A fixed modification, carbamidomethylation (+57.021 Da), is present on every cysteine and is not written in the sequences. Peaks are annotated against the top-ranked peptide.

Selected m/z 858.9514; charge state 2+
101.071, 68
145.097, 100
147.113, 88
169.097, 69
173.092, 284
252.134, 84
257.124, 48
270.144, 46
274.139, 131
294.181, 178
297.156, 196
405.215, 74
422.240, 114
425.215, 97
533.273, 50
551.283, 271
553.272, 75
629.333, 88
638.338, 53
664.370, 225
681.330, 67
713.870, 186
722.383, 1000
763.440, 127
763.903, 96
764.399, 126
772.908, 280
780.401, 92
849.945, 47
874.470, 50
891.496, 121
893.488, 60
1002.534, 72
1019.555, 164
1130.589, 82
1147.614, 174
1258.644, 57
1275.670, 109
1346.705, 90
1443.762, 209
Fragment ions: {"y1+ +K": 147.113, "y2+ +F": 294.181, "y3+ +Q": 422.240, "y4+ +E": 551.283, "y5+ +I": 664.370, "y6+ +V": 763.440, "y7+ +Q": 891.496, "y8+ +Q": 1019.555, "y9+ +Q": 1147.614, "y10+ +Q": 1275.670, "y10++": 638.338, "y11+ +A": 1346.705, "y12+ +P": 1443.762, "y12++": 722.383, "y13++ +T": 772.908, "b2+ +TA": 173.092, "b3+ +T": 274.139, "y3-NH3+": 405.215, "y4-H2O+": 533.273, "y7-NH3+": 874.470, "y8-NH3+": 1002.534, "y9-NH3+": 1130.589, "y10-NH3+": 1258.644, "y10-H2O++": 629.333, "y12-NH3++": 713.870, "y13-H2O++": 763.903, "y13-NH3++": 764.399, "a2+": 145.097, "parent-H2O++": 849.945, "internal-PA": 169.097, "internal-ATP-H2O": 252.134, "internal-QQ": 257.124, "internal-ATP": 270.144, "internal-PAQ": 297.156, "internal-PAQQ": 425.215, "internal-PAQQQ": 553.272, "internal-PAQQQQ": 681.330, "immonium Q": 101.071}
Candidate peptides:
- TATPAQQQQVIEQFK, 99%
Molecular formula: C75H121N21O25 | Intensity explained: 97% | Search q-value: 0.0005 | Protein: Toluene tolerance, Ttg2 family protein (C7S16_3991, A0AAW9CYM8) | Residues: 86-100 | Precursor neutral mass: 1715.888 Da

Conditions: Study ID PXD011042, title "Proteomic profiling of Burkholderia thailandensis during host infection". Species listed for the study: Homo sapiens and Burkholderia thailandensis. Proteins were digested with trypsin. The measurements were made on Q Exactive.